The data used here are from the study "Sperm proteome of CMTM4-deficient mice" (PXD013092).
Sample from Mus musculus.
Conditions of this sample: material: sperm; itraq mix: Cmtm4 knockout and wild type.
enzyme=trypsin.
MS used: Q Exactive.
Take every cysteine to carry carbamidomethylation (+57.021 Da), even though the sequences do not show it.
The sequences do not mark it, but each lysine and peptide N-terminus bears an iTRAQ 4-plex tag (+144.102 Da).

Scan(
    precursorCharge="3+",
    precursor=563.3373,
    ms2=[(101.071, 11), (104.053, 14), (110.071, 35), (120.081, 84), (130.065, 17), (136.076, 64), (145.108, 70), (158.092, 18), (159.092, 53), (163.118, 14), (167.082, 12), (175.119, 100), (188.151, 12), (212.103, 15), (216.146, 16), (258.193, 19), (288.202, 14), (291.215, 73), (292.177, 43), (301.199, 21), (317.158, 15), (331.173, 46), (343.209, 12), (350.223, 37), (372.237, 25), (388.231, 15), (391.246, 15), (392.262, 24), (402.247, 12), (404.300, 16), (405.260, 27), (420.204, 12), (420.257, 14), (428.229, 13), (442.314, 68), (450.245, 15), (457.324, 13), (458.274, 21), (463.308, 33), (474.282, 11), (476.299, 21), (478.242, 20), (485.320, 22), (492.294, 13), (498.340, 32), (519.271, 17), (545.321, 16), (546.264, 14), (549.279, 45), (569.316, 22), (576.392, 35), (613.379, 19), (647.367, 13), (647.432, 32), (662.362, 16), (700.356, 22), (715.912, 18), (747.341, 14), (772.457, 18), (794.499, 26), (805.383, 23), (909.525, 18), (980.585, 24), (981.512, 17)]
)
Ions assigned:
* 175.119 = y1 +R
* 288.202 = y2 +L
* 498.340 = y4 +PI
* 442.314 = y6++ +IK
* 715.912 = y11++
* 258.193 = b1 +I
* 458.274 = b3 +AE
* 805.383 = b6 +MTD
* 158.092 = y1-NH3
* 104.053 = Imm-M
* 145.108 = tag ion
Candidates, best first: {"IAEMTDIKPILR": "very high"}
PTMs: only the fixed ones | Monoisotopic mass: 1686.9946 Da | Precursor mass error: -2.7 ppm | Matched intensity: 24% | Backbone bonds with an ion: 6 of 11 | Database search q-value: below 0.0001 | Taxon: Mus musculus | Precursor neutral mass: 1686.990 Da | Order not fixed by the main ion series: A2-E3, M4-D6, I7-K8, P9-I10